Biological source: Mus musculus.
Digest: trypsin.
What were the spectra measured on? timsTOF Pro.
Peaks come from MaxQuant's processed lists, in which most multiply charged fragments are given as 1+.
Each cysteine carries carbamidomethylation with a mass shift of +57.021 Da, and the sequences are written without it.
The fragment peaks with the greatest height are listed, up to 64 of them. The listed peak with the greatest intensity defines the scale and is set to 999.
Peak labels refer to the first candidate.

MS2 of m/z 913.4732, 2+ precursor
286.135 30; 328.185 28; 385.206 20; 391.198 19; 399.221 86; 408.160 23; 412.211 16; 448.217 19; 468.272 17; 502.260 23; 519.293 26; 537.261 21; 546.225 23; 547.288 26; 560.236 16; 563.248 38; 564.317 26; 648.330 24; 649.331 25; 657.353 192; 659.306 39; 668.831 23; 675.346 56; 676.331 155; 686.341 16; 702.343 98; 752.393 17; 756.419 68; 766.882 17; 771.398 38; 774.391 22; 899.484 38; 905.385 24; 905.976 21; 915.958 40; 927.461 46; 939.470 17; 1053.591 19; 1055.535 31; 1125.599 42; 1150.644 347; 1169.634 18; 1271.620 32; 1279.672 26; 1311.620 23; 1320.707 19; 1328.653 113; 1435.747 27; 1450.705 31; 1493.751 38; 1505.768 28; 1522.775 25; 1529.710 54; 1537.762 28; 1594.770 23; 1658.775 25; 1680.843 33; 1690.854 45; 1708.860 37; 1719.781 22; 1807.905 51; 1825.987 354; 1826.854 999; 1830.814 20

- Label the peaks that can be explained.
  391.20 (y3), 702.34 (y6), 927.46 (y8), 1055.54 (y9), 1271.62 (y11), 1328.65 (y12), 328.19 (b3), 399.22 (b4), 771.40 (b8), 899.48 (b9), 1320.71 (b13), 1435.75 (b14), 1522.78 (b15), 1708.86 (b16), 1311.62 (y12-NH3), 1505.77 (b15-NH3), 1690.85 (b16-H2O)

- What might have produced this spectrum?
  LVDAVGDTKPQPVDSWV [99%]